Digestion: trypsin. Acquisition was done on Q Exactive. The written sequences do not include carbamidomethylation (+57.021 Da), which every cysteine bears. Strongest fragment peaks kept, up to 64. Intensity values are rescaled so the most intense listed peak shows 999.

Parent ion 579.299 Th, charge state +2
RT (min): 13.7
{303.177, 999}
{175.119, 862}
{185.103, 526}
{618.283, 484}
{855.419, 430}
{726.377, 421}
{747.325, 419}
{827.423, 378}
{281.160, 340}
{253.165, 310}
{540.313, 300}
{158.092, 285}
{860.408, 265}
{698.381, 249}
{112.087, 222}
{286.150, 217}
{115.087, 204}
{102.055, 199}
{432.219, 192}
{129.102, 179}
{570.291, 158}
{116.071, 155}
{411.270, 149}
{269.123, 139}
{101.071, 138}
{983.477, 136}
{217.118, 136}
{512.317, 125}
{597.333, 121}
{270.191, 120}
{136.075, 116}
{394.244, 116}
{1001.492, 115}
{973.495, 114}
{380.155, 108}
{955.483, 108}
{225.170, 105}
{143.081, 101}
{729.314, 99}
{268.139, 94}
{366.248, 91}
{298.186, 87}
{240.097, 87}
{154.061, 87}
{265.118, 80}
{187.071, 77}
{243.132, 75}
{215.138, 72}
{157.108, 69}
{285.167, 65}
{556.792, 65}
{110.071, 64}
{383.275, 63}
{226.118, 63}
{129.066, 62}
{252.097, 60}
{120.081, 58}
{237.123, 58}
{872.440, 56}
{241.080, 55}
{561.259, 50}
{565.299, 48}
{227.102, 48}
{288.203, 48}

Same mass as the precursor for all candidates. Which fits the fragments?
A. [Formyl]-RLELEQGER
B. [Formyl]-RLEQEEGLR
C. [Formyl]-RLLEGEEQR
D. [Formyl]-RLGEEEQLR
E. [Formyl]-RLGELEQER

C, i.e. [Formyl]-RLLEGEEQR. Matched b and y ions by option: 8 for A, 7 for B, 16 for C, 7 for D and 10 for E.

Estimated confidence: fairly confident
Fragment assignments:
303.177: y2
175.119: y1
185.103: b1
618.283: y5
855.419: b7
726.377: b6
747.325: y6
827.423: a7
281.160: b2-NH3
540.313: b4
158.092: y1-NH3
860.408: y7
698.381: a6
112.087: imm. R-NH3
286.150: y2-NH3
102.055: imm. E
432.219: y3
570.291: precursor-H2O++
411.270: b3
101.071: imm. Q
983.477: b8
512.317: a4
597.333: b5
270.191: a2
394.244: b3-NH3
973.495: y8
955.483: y8-H2O
729.314: y6-H2O
298.186: b2
187.071: EG internal
243.132: LE internal
215.138: LE-CO internal
157.108: a1
285.167: y2-H2O
383.275: a3
561.259: y4